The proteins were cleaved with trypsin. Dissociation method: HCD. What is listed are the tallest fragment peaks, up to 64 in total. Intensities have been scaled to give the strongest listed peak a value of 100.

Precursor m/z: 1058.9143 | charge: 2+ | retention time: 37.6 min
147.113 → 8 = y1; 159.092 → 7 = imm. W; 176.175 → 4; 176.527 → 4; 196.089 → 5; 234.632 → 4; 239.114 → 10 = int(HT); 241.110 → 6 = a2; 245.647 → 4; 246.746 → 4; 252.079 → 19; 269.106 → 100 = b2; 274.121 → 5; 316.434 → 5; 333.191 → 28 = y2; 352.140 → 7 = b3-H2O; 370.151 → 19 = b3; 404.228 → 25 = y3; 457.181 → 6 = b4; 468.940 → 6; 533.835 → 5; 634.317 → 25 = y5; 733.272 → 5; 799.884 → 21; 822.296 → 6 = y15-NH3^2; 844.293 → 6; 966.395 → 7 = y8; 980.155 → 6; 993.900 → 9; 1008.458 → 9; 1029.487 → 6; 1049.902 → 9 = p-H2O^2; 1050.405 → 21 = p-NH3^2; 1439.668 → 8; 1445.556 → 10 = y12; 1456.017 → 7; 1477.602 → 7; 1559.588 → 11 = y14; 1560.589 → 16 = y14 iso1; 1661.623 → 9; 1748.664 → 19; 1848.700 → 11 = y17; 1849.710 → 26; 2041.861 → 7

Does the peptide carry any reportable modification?
Yes, it has carbamidomethylation on C10 and carbamidomethylation on C12.

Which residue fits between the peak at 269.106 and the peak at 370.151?
The residue matching the gap of 101.045 is threonine (T), residue mass 101.048.

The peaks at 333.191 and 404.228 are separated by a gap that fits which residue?
A residue mass of 71.037, that of alanine (A), matches the observed gap of 71.037.

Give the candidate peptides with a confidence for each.
MHTSTGGGFC(cam)DC(cam)GDTEAWK (very high)